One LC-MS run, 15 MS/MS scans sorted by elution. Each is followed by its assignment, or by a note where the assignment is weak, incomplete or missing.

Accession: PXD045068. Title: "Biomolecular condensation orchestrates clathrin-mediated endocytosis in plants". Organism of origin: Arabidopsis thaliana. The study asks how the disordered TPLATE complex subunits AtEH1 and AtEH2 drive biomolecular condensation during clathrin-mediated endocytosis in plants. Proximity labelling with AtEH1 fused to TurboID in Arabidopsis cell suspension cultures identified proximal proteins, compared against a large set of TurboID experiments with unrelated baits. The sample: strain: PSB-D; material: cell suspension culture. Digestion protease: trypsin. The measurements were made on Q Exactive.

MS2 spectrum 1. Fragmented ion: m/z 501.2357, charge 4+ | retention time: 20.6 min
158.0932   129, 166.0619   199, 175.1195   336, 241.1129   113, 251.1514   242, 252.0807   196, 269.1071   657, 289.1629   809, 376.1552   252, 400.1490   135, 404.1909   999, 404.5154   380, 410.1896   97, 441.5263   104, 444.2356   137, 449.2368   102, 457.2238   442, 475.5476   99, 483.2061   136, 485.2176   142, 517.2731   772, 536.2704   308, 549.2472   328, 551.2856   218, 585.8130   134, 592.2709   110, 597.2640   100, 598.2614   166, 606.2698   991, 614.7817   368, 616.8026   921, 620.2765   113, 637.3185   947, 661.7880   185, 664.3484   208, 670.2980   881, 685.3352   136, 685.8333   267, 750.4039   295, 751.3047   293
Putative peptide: none found
Seems to contain ions of: MHMVDHITSHHR/3 at m/z 500.90, with y1+ 175.1195, b2+ 269.1071, b3+ 400.1490, y3+ 449.2368, y4+ 536.2704, y5+ 637.3185, y6+ 750.4039, b6+ 751.3047

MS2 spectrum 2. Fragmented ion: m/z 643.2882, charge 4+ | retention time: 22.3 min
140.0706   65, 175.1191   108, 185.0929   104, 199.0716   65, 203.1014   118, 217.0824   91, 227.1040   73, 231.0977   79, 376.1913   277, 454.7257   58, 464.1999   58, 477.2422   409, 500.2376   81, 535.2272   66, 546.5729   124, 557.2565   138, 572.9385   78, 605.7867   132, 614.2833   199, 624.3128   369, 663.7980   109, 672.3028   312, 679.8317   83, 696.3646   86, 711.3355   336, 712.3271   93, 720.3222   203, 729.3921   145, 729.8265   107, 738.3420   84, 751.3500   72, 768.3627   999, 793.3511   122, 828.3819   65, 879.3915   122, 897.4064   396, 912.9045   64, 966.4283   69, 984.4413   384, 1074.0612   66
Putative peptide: unknown

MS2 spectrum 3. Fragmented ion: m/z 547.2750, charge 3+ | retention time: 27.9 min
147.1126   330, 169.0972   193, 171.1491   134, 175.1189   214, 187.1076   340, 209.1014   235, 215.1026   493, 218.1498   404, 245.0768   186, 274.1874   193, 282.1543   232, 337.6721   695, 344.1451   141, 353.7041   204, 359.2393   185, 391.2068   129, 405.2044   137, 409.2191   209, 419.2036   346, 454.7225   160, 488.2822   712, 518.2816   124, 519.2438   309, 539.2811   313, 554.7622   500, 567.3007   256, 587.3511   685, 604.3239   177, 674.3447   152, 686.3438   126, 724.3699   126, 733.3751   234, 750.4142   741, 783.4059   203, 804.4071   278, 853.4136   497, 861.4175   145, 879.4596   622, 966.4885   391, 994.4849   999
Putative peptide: unidentified

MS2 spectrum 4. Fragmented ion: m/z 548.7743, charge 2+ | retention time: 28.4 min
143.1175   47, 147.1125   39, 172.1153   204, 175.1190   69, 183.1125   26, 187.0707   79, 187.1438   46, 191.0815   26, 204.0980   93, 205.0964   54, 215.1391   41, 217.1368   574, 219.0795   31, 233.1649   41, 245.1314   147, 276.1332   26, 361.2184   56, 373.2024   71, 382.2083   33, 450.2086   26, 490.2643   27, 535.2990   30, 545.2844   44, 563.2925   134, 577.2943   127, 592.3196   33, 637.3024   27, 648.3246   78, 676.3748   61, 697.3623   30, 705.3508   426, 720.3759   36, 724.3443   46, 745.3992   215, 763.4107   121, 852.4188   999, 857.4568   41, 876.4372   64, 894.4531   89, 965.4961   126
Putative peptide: unknown

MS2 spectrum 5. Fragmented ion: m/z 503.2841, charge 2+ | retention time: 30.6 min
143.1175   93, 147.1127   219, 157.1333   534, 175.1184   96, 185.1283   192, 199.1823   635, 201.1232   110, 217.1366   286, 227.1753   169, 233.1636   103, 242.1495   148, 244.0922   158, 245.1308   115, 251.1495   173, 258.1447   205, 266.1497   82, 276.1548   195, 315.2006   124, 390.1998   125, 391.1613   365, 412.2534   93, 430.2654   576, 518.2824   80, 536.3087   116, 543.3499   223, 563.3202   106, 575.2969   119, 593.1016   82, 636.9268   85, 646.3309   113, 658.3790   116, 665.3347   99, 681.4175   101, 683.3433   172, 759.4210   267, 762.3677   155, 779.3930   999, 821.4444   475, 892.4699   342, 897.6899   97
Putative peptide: LLNEFIEK
Confidence in the match: uncertain
Lower-ranked matches: ILNEFIEK - outside chance
Peak assignments for the leading candidate:
147.1127  y1+
276.1548  y2+
536.3087  y4+
779.3930  y6+
390.1998  y6++
892.4699  y7+
227.1753  b2+
258.1447  y2-H2O+
762.3677  y6-NH3+
199.1823  a2+
391.1613  internal-NEF

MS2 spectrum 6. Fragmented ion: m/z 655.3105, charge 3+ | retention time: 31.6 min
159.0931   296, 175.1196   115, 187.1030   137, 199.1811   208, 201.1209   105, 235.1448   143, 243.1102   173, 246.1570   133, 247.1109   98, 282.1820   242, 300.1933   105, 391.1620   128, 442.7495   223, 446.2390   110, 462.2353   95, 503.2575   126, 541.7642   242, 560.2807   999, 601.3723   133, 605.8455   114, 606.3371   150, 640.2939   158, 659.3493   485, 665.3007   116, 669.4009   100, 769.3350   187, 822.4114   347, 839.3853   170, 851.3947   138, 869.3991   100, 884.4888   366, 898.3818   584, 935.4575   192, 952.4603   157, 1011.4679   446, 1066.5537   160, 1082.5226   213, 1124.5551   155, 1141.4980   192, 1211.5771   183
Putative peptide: none found

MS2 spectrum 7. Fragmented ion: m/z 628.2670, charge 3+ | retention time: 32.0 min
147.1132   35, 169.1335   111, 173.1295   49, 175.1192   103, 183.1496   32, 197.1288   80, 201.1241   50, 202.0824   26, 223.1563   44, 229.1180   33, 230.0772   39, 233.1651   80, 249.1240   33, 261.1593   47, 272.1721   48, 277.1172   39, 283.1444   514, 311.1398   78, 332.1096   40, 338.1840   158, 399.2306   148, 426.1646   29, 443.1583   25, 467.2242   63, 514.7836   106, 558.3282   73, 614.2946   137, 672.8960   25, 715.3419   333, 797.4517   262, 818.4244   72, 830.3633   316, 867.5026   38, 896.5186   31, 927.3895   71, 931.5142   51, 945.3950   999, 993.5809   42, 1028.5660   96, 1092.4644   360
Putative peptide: not identified
Seems to contain ions of: YFDDTFEYR/2 at m/z 628.27, with y1+ 175.1192, b2+ 311.1398, y2+ 338.1840, b3+ 426.1646, y3+ 467.2242, y4+ 614.2946, y5+ 715.3419, y6+ 830.3633, y7+ 945.3950, y8+ 1092.4644

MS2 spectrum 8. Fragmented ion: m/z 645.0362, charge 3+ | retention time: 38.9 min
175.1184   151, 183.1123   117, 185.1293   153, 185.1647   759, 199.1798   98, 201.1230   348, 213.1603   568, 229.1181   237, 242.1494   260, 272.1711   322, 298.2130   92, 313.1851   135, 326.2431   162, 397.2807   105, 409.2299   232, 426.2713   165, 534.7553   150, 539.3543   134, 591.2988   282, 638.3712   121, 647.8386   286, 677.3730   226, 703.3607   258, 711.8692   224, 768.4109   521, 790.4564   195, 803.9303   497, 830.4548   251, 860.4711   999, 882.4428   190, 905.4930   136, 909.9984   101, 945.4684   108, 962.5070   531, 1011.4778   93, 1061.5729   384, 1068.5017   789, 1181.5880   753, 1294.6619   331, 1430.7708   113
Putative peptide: unassigned
Seems to contain ions of: IVLALQILGEEDTKHPR/3 at m/z 644.70, with y1+ 175.1184, b2+ 213.1603, y2+ 272.1711, b3+ 326.2431, b4+ 397.2807, y3+ 409.2299, y5+ 638.3712, y7+ 882.4428, y9+ 1068.5017, y10+ 1181.5880

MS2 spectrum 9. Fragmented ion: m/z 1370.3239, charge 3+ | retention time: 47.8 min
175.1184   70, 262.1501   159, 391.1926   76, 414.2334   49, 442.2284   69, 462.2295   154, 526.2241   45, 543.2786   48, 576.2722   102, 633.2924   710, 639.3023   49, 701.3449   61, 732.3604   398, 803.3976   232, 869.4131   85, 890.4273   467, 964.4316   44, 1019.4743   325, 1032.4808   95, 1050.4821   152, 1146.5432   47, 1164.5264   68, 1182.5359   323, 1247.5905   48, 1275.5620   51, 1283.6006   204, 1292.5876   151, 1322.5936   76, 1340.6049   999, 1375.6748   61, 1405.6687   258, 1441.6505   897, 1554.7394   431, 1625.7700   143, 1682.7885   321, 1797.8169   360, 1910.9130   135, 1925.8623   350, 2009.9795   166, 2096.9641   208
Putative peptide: not identified

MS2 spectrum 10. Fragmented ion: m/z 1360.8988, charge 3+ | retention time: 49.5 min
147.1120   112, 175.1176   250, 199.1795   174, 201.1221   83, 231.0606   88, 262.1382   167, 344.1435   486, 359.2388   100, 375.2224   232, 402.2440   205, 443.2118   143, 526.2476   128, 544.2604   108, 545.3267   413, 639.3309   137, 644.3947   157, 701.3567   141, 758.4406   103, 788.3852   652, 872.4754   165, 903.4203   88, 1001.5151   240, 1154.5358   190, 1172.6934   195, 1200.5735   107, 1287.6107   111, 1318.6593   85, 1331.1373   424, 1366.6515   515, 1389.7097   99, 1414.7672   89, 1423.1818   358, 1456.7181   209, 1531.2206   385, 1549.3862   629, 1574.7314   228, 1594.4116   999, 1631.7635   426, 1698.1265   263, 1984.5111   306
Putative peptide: no reliable match

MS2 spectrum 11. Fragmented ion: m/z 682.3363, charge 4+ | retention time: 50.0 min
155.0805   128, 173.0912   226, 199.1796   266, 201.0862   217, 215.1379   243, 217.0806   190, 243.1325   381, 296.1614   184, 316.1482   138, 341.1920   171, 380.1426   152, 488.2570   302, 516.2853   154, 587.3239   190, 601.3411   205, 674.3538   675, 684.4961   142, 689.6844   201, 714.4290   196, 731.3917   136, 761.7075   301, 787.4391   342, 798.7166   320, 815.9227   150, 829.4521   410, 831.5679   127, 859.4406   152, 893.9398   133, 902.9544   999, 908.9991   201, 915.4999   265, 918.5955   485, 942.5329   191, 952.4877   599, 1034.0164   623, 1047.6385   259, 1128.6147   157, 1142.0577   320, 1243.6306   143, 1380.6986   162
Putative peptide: no confident match
Seems to contain ions of: LLDFLEIASQQLSANLNR/3 at m/z 682.37, with y4+ 516.2853, y5+ 587.3239, y6+ 674.3538, y7+ 787.4391, y8+ 915.4999

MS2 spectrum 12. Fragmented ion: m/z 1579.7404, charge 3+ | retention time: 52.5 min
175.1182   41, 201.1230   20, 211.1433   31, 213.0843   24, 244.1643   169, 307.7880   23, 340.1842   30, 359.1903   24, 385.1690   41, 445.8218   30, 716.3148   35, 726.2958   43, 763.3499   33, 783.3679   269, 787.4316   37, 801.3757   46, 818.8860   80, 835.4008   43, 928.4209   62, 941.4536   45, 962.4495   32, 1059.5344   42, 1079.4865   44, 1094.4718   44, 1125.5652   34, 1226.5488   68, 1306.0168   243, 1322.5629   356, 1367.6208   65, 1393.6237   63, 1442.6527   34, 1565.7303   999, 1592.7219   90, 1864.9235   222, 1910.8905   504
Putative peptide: no reliable match

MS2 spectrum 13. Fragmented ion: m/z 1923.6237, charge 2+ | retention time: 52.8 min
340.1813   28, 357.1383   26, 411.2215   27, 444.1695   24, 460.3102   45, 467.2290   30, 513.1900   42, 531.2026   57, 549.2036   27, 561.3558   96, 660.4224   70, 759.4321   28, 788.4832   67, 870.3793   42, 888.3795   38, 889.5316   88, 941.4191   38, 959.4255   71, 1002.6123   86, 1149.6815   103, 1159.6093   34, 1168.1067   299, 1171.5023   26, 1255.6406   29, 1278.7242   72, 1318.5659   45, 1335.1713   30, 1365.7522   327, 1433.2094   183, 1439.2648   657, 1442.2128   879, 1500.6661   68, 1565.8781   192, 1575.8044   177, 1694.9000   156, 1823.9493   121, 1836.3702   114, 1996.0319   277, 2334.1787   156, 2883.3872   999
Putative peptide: unidentified

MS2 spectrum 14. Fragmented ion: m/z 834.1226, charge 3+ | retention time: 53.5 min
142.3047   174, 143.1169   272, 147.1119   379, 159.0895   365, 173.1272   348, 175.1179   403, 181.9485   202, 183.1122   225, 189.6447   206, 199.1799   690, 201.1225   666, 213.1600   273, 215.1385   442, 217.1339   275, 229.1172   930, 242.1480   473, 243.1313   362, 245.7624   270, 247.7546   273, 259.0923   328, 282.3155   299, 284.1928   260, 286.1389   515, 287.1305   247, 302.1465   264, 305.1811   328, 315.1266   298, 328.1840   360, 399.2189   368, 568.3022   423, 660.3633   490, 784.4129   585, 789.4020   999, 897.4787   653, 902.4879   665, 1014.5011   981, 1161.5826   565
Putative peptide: not identified

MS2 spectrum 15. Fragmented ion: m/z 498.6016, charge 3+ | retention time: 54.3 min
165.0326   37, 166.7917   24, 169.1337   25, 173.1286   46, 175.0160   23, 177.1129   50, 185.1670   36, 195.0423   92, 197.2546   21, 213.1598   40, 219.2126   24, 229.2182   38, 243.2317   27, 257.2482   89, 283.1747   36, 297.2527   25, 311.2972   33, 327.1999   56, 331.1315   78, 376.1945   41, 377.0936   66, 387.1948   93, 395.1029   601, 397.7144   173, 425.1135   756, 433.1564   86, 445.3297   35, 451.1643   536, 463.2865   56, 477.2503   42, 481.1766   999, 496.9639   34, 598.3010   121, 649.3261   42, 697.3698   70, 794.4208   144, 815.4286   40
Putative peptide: unassigned